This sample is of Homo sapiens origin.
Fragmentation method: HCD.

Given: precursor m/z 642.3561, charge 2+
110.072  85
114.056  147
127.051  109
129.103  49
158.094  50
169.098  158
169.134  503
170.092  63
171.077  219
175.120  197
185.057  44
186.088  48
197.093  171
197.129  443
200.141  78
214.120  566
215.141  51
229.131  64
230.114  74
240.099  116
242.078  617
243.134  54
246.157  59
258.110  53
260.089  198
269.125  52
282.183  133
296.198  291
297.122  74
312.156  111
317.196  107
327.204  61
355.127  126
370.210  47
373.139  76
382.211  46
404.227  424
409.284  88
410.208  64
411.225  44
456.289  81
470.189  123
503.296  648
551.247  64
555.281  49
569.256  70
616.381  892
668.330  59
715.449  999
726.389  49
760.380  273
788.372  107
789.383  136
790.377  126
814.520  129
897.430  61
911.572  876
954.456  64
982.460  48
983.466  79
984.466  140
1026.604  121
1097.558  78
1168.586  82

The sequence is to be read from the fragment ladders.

At charge 2+, a precursor m/z of 642.3561 gives a neutral mass of 1282.698 Da.

In the y series, reading runs from the C-terminus and begins at water plus a proton (19.018):
y1 175.120: +156.102 = R
y2 246.157: +71.037 = A
y3 317.196: +71.039 = A
y4 404.227: +87.031 = S
y5 503.296: +99.069 = V
y6 616.381: +113.085 = L/I
y7 715.449: +99.068 = V
y8 814.520: +99.071 = V
y9 911.572: +97.052 = P
y10 1026.604: +115.032 = D
MH+ exceeds the last y ion by 257.10, corresponding to maybe A + W, or C(+57.02) + P, or E + Q; order not shown

Series: b; read from: N-terminus; start: a proton (1.007):
b1 114.056: +113.049 = A with the terminal +42.01
b2 171.077: +57.021 = G
b3 258.110: +87.033 = S
b4 373.139: +115.029 = D
b5 470.189: +97.050 = P
b6 569.256: +99.067 = V
b7 668.330: +99.074 = V

So the match is (+42.01)-AGSDPVVIVSAAR, and its mass works out to 1282.688 Da. These steps cannot tell L from I.

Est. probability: 99%
Assigned peaks:
114.056: b1
158.094: y1-NH3
169.134: int(PV-CO)
171.077: b2
175.120: y1
197.129: int(PV)
229.131: y2-NH3
230.114: a3
240.099: b3-H2O
242.078: int(GSD-H2O)
246.157: y2
258.110: b3
260.089: int(GSD)
296.198: int(PVV)
312.156: int(DPV)
317.196: y3
355.127: b4-H2O
373.139: b4
404.227: y4
409.284: int(PVVI)
411.225: int(DPVV)
456.289: y9(2+)
470.189: b5
503.296: y5
551.247: b6-H2O
569.256: b6
616.381: y6
668.330: b7
715.449: y7
814.520: y8
911.572: y9
1026.604: y10